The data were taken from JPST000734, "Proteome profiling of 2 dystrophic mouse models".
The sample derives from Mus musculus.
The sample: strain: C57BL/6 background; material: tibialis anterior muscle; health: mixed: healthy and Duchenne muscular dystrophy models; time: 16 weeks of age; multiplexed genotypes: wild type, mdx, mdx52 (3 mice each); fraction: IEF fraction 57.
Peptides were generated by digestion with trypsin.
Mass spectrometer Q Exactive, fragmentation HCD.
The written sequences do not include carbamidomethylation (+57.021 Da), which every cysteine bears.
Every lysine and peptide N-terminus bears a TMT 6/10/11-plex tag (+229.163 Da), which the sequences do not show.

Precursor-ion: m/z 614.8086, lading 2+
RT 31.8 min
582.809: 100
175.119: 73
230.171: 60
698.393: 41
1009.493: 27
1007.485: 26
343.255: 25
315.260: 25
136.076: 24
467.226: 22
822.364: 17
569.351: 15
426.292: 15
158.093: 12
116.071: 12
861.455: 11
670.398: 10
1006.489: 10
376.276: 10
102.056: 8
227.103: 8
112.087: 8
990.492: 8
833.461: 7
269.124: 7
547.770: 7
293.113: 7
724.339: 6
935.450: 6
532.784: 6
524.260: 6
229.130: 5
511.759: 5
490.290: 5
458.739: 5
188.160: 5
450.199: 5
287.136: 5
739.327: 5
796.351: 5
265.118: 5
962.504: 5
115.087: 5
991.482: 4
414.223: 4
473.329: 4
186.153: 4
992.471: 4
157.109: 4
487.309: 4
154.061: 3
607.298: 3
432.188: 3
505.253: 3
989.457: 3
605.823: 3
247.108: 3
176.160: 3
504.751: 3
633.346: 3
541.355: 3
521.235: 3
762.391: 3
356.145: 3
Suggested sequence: LM[Oxidation]E[Methyl]EYER
P(correct): 80%
Next best: LM[Oxidation]EE[Methyl]YER (5%)
Taxon: Mus musculus; Neutral mass: 1227.603 Da
Matched peaks, taking the likeliest candidate: precursor-CH4SO(2+) at 582.809; y1 at 175.119; tag ion at 230.171; b4-CH4SO at 698.393; b1 at 343.255; a1 at 315.260; imm(Y) at 136.076; y3 at 467.226; y6-CH4SO at 822.364; b3-CH4SO at 569.351; b2-CH4SO at 426.292; y1-NH3 at 158.093; b5-CH4SO at 861.455; imm(E) at 102.056; imm(R-NH3) at 112.087; b2 at 490.290; y3-NH3 at 450.199; y2-NH3 at 287.136; y5 at 739.327; y1-H2O at 157.109; b3 at 633.346; b4 at 762.391